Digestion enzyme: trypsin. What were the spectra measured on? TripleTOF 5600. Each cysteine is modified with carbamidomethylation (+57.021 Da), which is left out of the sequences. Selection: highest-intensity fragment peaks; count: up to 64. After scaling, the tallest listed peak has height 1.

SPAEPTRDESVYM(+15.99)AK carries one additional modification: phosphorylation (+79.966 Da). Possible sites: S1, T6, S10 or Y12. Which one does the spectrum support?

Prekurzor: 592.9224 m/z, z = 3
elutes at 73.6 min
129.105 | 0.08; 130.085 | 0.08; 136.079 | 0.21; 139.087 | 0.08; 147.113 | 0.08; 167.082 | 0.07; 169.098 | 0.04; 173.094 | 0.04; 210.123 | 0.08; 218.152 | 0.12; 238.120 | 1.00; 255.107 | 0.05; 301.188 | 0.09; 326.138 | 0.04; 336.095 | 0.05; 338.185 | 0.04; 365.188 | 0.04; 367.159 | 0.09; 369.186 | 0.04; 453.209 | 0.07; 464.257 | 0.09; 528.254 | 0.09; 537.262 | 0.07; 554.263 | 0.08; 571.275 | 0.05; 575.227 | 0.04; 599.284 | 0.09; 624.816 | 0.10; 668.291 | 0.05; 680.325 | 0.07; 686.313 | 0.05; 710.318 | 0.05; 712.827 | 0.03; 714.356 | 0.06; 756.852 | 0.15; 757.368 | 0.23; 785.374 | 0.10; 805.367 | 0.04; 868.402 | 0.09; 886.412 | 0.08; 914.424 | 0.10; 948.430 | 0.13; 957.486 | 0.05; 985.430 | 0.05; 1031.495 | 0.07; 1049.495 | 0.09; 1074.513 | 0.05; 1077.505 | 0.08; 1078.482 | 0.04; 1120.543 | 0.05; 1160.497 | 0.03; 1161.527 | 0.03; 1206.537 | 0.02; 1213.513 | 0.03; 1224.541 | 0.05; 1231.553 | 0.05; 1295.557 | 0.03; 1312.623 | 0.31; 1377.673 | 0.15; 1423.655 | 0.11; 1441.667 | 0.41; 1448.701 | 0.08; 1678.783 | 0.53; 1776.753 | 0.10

The answer is S1, corresponding to S(+79.97)PAEPTRDESVYM(+15.99)AK. Supporting ion data: y13^2 at 756.852, y11 at 1312.623 and y12 at 1441.667. Fit: S1, not T6. The ion evidence from y13^2 at 756.852, y11 at 1312.623 and y12 at 1441.667 matches a modified S1 and not a modification on S10. The fragment evidence, y13^2 at 756.852, y11 at 1312.623 and y12 at 1441.667, agrees with S1 but not with Y12.

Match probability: 0.99
Peak labels:
  130.085 y1-NH3
  147.113 y1
  167.082 b2-H3PO4
  169.098 int(PA)
  218.152 y2
  238.120 b3-H3PO4
  301.188 y3-CH4SO
  336.095 b3
  365.188 y3
  367.159 b4-H3PO4
  528.254 y4
  599.284 y10-H2O^2
  686.313 int(PTRDES)
  712.827 y12-NH3^2
  714.356 y6
  756.852 y13^2
  805.367 y14^2
  1312.623 y11
  1377.673 y12-CH4SO
  1423.655 y12-H2O
  1441.667 y12
  1448.701 y13-CH4SO
  1776.753 parent